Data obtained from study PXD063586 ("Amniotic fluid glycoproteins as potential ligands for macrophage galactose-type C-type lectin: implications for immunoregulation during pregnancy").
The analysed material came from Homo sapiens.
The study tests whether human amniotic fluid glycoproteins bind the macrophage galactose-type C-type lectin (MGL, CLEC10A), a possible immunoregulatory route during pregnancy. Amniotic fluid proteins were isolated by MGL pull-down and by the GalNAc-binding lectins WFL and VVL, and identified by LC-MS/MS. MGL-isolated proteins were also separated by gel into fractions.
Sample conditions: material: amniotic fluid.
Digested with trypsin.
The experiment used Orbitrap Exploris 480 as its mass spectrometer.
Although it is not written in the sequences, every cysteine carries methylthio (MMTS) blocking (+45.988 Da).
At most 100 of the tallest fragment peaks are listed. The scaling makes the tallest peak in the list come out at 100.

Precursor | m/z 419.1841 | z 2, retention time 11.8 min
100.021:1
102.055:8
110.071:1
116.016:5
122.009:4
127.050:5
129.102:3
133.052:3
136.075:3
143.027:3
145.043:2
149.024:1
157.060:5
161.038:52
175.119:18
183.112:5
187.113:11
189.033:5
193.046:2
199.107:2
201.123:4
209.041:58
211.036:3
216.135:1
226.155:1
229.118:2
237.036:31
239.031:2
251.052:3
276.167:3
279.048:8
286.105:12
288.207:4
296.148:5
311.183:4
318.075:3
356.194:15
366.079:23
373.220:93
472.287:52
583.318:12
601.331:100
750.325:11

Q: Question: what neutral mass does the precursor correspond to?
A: Computed: 836.354 Da. Method: (m/z − 1.00728) × 2.

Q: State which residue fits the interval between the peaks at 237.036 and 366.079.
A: Gap: 129.043 | Match: glutamate (E) | Residue mass: 129.043

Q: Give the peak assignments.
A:
175.12 → y1+
276.17 → y2+
373.22 → y3+
472.29 → y4+
601.33 → y5+
750.33 → y6+
237.04 → b2+
366.08 → b3+
356.19 → y3-NH3+
583.32 → y5-H2O+
209.04 → a2+
199.11 → int PT
201.12 → int EV-CO
229.12 → int EV
251.05 → int CE-CO
279.05 → int CE
102.06 → E immonium

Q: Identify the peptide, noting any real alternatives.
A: SCEVPTR (prob. 0.99)

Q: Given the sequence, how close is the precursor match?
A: That is an error of +1.9 ppm, since the calculated m/z is 419.1833.

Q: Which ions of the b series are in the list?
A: b2 and b3.

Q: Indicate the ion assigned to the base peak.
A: At m/z 601.331 the ion is y5+, which denotes the last 5 residues (EVPTR), charge 1+.

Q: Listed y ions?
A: y1, y2, y3, y4, y5 and y6.